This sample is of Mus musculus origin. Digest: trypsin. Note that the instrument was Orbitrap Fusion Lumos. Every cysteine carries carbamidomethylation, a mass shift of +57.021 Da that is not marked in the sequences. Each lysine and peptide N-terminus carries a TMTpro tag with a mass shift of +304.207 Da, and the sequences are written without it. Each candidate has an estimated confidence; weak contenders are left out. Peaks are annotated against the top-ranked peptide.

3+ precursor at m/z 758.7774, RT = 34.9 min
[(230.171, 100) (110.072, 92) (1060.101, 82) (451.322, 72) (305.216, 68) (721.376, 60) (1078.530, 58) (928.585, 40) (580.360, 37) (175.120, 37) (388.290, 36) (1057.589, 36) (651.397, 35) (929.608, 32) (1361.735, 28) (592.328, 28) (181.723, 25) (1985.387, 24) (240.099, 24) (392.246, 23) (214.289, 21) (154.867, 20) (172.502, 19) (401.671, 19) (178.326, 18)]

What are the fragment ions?
- y1 +K, 451.322
- y2 +E, 580.360
- y3 +A, 651.397
- b1 +S, 392.246
- b3 +AE, 592.328
- b4 +E, 721.376
- b7 +VEE, 1078.530
- tag ion, 305.216

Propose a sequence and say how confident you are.
SAEEVEEIKAEK (99%)

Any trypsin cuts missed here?
1 (after K9).

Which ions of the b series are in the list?
b1, b3, b4 and b7.

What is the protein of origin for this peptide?
Peptidyl-prolyl cis-trans isomerase-like 4 (Ppil4, Q9CXG3), residues 204 to 215.

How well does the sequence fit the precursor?
m/z (calc) = 758.7718; error = +7.4 ppm.